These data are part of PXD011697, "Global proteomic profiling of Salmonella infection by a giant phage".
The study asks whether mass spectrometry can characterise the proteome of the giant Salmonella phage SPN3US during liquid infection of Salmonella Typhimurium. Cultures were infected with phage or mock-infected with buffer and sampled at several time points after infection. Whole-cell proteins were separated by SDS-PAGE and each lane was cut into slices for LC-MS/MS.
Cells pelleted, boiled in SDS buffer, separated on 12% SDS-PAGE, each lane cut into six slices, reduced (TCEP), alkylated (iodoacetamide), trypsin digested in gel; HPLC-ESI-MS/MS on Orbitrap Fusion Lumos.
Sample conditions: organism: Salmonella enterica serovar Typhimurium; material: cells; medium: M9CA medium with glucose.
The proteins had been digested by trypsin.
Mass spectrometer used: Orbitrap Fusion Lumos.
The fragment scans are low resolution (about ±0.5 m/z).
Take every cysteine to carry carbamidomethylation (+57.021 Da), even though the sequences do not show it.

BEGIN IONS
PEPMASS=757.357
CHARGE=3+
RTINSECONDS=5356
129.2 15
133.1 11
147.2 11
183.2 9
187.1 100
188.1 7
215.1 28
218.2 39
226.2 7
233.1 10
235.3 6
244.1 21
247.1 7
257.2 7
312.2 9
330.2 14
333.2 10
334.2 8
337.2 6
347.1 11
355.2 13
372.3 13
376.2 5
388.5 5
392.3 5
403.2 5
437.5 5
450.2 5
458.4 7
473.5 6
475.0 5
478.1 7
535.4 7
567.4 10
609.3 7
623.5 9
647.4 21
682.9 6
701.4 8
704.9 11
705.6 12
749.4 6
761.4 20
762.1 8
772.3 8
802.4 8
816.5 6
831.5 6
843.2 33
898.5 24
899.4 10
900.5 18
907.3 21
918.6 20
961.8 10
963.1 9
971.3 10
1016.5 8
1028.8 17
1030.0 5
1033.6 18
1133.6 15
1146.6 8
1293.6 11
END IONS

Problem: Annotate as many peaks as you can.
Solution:
- y1, 147.2
- a2, 187.1
- b2, 215.1
- y2, 218.2
- b3-H2O, 312.2
- b3, 330.2
- y3, 333.2
- b4, 458.4
- y11 2+, 647.4
- y6-NH3, 701.4
- y12 2+, 704.9
- b6, 749.4
- y13 2+, 761.4
- y7, 831.5
- y14 2+, 843.2
- y8-H2O, 900.5
- y15 2+, 907.3
- y8, 918.6
- y16 2+, 971.3
- y9-NH3, 1016.5
- y17 2+, 1028.8
- y9, 1033.6
- y10, 1146.6
- y11, 1293.6

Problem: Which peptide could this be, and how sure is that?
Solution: DVDQQYLDFLDSLRNDDAK
Estimated confidence: 0.99

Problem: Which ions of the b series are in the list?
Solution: b2, b3, b4 and b6.

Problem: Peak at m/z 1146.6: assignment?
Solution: You are looking at y10 at m/z 1146.6, which corresponds to the last 10 residues (LDSLRNDDAK), charge 1+.

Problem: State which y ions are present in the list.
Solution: y1, y2, y3, y7, y8, y9, y10, y11, y12, y13, y14, y15, y16 and y17.